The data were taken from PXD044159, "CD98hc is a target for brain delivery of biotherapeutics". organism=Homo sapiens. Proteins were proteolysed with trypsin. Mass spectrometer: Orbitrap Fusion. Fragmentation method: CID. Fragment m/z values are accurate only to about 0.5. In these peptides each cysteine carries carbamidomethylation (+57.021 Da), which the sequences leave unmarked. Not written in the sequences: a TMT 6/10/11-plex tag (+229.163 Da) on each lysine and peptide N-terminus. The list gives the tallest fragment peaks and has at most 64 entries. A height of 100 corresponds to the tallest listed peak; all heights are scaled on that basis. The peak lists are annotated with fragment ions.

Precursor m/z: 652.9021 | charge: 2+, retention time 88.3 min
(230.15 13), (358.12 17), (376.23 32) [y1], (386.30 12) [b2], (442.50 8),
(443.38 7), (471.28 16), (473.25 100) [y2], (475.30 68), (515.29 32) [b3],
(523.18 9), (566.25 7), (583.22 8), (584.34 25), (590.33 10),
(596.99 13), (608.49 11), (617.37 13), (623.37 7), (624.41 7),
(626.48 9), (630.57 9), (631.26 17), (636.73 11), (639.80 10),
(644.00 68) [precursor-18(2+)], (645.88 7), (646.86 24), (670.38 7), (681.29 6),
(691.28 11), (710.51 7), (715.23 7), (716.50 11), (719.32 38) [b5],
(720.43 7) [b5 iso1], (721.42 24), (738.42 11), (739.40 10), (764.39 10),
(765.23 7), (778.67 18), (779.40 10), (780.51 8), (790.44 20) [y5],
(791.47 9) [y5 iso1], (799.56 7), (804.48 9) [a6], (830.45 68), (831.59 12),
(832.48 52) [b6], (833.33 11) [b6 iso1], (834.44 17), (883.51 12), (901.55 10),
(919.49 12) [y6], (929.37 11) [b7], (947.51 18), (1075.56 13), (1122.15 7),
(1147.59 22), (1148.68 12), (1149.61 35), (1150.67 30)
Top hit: GVEGFIPK
Probability: 0.80
Also possible: QLIMDVK 0.10; other 0.10
The fragments do not clearly separate these candidates.